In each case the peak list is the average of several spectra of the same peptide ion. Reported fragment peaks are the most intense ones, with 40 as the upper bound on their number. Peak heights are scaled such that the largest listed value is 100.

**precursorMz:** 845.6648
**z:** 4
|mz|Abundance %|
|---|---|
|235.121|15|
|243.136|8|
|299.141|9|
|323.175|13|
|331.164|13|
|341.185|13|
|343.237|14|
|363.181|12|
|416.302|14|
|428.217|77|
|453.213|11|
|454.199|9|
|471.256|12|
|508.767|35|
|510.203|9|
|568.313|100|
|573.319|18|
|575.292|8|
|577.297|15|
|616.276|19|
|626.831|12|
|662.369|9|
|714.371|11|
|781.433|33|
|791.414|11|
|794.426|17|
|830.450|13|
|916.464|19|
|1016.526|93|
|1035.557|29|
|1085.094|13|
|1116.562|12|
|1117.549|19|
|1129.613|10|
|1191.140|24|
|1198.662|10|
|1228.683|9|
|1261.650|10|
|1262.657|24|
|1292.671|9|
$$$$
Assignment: ELGGNYYSDPDVPPRAHPADVLPQEMDKLR
Confidence: 0.90
Calculated mass: 3378.6303 Da
Cleavages seen: 10 of 29
Taxon: Escherichia coli
Order not fixed by the main ion series: E1-L2, G3-D9, P10-D11, P13-D20, P23-Q24, M26-D27, K28-R30
Marked peaks:
| m/z | ion |
|---|---|
| 235.121 | internal-HP |
| 243.136 | b(2) |
| 323.175 | y(5)-NH3^2 |
| 416.302 | y(3) |
| 453.213 | b(5)-H2O |
| 454.199 | b(5)-NH3 |
| 508.767 | y(8)^2 |
| 616.276 | b(6)-H2O |
| 662.369 | y(5) |
| 791.414 | y(6) |
| 794.426 | y(21)^3 |
| 1016.526 | y(8) |
| 1035.557 | y(18)^2 |
| 1085.094 | y(19)^2 |
| 1129.613 | y(9) |
| 1191.140 | y(21)^2 |
| 1228.683 | y(10) |

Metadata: The specimen is from Escherichia coli. The data were collected using HCD fragmentation.